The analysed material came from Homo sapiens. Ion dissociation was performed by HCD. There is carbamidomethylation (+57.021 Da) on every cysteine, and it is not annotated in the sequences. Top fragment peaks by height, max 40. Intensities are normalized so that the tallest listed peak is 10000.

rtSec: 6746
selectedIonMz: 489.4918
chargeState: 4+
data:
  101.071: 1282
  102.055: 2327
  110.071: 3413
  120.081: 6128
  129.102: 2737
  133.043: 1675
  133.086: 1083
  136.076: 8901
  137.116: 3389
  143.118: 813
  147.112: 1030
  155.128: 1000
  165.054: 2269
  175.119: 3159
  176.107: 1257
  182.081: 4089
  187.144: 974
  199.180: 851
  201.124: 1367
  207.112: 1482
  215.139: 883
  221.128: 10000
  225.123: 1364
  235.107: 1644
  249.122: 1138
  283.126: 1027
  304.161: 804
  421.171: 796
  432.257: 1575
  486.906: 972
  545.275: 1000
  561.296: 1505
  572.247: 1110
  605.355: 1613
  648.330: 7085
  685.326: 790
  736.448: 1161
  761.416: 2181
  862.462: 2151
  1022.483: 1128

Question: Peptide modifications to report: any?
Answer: No modifications to list.

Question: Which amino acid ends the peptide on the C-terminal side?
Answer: Arginine (R).

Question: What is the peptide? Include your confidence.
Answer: TFTFHADICTLSEKER
Match probability: 0.99
Alternative assignments: -

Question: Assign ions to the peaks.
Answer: {"102.055": "imm E", "110.071": "imm H", "120.081": "imm F", "133.043": "imm C(cam)", "175.119": "y1", "187.144": "internal TL-CO", "201.124": "internal LS", "215.139": "internal TL", "221.128": "a2", "249.122": "b2", "304.161": "y2", "432.257": "y3", "486.906": "y12^3", "561.296": "y4", "648.330": "y5", "761.416": "y6", "862.462": "y7", "1022.483": "y8"}

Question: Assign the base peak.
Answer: The peak at m/z 221.128 is the ion a2, which here means the first 2 residues (TF), charge 1+, minus CO.

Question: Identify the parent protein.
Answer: Albumin (ALB, P02768), residues 530 to 545.

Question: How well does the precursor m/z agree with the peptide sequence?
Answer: Theoretical m/z 489.4886; mass error +6.5 ppm.